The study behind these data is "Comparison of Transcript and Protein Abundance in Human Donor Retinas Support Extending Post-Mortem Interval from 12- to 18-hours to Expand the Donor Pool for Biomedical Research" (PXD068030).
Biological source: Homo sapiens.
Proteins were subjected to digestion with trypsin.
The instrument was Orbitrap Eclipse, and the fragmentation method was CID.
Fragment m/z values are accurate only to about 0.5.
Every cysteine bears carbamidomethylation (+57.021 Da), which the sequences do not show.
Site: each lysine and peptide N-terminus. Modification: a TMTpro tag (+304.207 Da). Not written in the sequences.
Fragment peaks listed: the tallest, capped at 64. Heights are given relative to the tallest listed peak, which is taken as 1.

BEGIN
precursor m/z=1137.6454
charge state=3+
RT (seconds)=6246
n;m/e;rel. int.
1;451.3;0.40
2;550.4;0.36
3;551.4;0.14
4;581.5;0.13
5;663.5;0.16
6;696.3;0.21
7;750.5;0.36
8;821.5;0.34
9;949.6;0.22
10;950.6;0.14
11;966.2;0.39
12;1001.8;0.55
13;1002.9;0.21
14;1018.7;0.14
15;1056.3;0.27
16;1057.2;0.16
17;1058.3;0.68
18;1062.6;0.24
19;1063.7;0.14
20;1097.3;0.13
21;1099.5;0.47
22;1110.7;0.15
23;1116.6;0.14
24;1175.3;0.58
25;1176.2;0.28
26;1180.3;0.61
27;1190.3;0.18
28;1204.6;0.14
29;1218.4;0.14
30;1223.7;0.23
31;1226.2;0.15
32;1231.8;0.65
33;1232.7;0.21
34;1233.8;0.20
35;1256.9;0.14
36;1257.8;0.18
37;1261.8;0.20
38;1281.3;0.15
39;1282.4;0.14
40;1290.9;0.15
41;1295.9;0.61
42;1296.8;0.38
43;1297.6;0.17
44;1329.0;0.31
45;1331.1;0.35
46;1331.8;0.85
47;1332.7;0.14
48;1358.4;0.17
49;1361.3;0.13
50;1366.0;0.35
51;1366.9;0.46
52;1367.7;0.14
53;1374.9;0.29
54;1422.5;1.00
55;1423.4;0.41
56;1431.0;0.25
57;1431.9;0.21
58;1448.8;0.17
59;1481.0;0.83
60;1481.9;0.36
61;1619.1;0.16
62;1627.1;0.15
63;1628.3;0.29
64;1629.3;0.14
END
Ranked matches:
* YLDSDTEKELQALYALQASIVK, confident
Chemical formula: C136[13C]21H255N29[15N]6O47 | Explained intensity: 45% | From protein: Eukaryotic translation initiation factor 4 gamma 3 (EIF4G3, O43432) | Precursor neutral mass: 3409.914 Da
Peak labels: 1481.0 (b21^2 or y11); 1058.3 (b13^2); 1231.8 (b16^2); 1295.9 (b17^2); 1175.3 (b15^2); 1001.8 (b12^2); 451.3 (y1); 966.2 (b11^2); 1296.8 (y9); 750.5 (y4); 550.4 (y2); 1331.1 (b18^2); 821.5 (y5); 1374.9 (b19^2); 1062.6 (y7); 949.6 (y6); 696.3 (b3); 1297.6 (y9 isotope); 1358.4 (y19^2); 663.5 (y3); 1063.7 (y7 isotope); 950.6 (y6 isotope); 551.4 (y2 isotope); 581.5 (b2)